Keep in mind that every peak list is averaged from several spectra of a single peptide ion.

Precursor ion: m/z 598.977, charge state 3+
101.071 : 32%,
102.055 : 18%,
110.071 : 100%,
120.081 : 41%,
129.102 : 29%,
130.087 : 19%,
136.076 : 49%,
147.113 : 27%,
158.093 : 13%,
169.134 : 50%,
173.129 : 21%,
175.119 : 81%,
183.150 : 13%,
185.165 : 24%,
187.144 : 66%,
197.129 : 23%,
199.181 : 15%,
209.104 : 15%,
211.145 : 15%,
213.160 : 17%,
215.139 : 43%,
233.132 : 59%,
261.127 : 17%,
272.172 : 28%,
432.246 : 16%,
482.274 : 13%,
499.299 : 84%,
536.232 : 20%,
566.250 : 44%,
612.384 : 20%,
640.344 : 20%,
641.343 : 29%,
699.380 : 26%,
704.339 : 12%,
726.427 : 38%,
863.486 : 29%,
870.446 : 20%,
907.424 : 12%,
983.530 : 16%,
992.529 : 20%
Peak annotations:
175.119  y1+
499.299  y4+
612.384  y5+
726.427  y6+
863.486  y7+
432.246  y7++
992.529  y8+
261.127  b2+
158.093  y1-NH3+
482.274  y4-NH3+
197.129  b2-CH4SO+
233.132  a2+
101.071  imm. Q
102.055  imm. E
110.071  imm. H
Leading candidate: M[Oxidation]LEQTALEHNIPVQR [0.99]
Mods: oxidation on M1; Molecular formula: C76H127N23O25S; Calculated monoisotopic mass: 1793.9094 Da; Intensity explained: 46%; Bond coverage: 7 of 14

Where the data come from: Biological source: Escherichia coli. Spectra were acquired by HCD fragmentation.